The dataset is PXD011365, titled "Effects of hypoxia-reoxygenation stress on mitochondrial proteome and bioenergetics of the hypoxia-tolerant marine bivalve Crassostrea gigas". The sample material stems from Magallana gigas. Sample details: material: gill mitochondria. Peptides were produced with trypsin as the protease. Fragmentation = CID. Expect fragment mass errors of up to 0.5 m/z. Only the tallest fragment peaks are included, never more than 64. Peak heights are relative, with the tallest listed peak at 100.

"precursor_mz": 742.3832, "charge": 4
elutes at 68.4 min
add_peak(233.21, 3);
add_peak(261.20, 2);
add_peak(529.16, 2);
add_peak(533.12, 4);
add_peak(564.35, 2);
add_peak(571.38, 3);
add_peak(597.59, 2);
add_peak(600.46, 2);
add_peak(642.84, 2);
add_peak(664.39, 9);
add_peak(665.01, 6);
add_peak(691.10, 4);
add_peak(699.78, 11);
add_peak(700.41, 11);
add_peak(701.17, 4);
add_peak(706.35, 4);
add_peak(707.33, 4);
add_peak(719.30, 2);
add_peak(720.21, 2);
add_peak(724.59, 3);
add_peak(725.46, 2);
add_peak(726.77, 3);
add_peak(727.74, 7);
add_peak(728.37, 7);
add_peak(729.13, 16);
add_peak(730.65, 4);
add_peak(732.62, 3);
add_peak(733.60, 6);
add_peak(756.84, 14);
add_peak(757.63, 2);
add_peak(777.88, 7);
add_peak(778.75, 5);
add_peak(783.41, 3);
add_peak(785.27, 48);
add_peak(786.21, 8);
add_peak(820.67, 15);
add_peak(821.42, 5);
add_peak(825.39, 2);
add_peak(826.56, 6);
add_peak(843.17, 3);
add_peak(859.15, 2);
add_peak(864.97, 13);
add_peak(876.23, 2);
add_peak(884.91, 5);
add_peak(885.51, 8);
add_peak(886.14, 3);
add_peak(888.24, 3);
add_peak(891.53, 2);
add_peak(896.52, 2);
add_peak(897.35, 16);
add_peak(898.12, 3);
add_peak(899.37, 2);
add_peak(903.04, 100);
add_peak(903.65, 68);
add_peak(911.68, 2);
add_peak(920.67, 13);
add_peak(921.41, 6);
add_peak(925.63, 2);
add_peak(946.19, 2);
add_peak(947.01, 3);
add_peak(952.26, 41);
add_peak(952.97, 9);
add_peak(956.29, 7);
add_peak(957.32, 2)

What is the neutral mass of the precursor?
That works out to 2965.504 Da: (m/z − 1.00728) × 4.

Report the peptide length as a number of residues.
Length: 28 residues.

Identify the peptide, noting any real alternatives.
1) M[+15.9949]KPGSVIVDLAAEAGGNFETTRPGELYK (0.90)

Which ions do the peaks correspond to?
b(13)^2 = 664.39, b(14)^2 = 699.78, y(6) = 706.35, b(16)^2 = 756.84, y(14)^2 = 785.27, y(15)^2 = 820.67, y(16)^2 = 884.91, y(17)^2 = 920.67, b(19)^2 = 952.26

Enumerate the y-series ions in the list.
y6, y14, y15, y16 and y17.

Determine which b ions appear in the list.
b13, b14, b16 and b19.

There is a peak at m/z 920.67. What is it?
For m/z 920.67, the assignment is y(17)^2: the last 17 residues (AEAGGNFETTRPGELYK), charge 2+.